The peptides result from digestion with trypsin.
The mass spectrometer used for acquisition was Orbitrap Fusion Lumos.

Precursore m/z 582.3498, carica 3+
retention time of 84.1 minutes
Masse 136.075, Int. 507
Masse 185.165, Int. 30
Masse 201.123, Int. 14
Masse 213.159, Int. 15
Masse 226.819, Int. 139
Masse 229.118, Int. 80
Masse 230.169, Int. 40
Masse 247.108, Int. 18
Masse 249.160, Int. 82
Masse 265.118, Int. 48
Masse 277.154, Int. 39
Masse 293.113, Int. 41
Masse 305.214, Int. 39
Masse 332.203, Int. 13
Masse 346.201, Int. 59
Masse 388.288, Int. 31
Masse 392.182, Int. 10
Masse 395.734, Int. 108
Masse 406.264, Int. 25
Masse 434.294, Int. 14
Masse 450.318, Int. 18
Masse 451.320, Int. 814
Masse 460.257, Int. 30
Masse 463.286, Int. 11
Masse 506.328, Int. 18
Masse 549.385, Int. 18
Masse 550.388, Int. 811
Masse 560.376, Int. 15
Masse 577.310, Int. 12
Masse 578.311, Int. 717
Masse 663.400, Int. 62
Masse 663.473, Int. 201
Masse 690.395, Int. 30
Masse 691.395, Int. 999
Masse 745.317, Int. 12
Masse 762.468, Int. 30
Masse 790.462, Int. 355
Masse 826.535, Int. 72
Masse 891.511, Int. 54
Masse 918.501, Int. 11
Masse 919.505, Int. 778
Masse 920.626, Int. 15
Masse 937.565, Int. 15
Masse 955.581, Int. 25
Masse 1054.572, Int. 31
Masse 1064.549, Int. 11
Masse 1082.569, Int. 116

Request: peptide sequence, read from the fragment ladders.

Precursor m/z 582.3498 at 3+ works out to 1744.028 Da neutral mass.

The y-ion series, read from the C-terminus, with a start of 19.018 (water plus a proton):
y1 451.320: +432.302 = K(+304.21)
y2 550.388: +99.068 = V
y3 663.473: +113.085 = L/I
y4 826.535: +163.062 = Y
y5 955.581: +129.046 = E
Subtract the last y ion from the whole peptide (MH+): 789.45 = an open gap

Here is the b series, read from the N-terminus and starting from a proton (1.007):
b1 406.264: +405.257 = T with the terminal +304.21
b2 463.286: +57.022 = G
b3 578.311: +115.025 = D
b4 691.395: +113.084 = L/I
b5 790.462: +99.067 = V
b6 919.505: +129.043 = E
b7 1082.569: +163.064 = Y
MH+ less water exceeds the last b ion by 644.46, corresponding to an open gap

The match is the peptide (tmtpro)-TGDIVEYLVK(tmtpro). Its calculated mass is 1744.027 Da. Telling L from I takes more than these masses.

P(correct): 99%
Labelled peaks:
m/z 451.320: y1
m/z 550.388: y2
m/z 663.473: y3
m/z 826.535: y4
m/z 955.581: y5
m/z 406.264: b1
m/z 463.286: b2
m/z 578.311: b3
m/z 691.395: b4
m/z 790.462: b5
m/z 919.505: b6
m/z 1082.569: b7
m/z 434.294: y1-NH3
m/z 937.565: y5-H2O
m/z 1064.549: b7-H2O
m/z 663.400: a4
m/z 762.468: a5
m/z 891.511: a6
m/z 1054.572: a7
m/z 185.165: internal IV-CO
m/z 201.123: internal DI-CO
m/z 213.159: internal IV
m/z 229.118: internal DI
m/z 249.160: internal YL-CO
m/z 265.118: internal EY-CO
m/z 277.154: internal YL
m/z 293.113: internal EY
m/z 392.182: internal VEY
m/z 136.075: immonium Y
m/z 305.214: intact tag